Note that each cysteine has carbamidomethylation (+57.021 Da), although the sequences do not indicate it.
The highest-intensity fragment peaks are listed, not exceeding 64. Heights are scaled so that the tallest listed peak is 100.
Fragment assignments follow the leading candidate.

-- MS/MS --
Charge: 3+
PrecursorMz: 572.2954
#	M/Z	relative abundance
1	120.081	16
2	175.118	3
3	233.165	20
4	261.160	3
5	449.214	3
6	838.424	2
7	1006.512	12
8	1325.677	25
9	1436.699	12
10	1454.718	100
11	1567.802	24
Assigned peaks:
175.118 y1 +R
838.424 y7
1006.512 y9 +PA
1325.677 y11 +YR
1454.718 y12 +E
1567.802 y13 +I
261.160 b2 +FI
1436.699 y12-H2O
233.165 a2
449.214 EYR internal
120.081 immonium F
Rank 1: FIEYRPASGSWVFR
Match probability: 90%
Chemical formula: C82H115N21O20
Monoisotopic mass: 1713.8627 Da
Error: +1.0 ppm
Explained intensity: 100%
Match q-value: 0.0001
Protein: Nuclear pore complex protein Nup98-Nup96 (LOC113508908, A0A7E5X573)
Residues: 950-963

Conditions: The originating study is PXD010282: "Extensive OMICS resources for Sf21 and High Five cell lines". The study covers Spodoptera frugiperda and Trichoplusia ni. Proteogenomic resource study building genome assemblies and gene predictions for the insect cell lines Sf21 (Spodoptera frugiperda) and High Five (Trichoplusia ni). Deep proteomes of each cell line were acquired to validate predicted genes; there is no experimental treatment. Proteolysis: trypsin. Note that fragments of known charge are reported as if singly charged.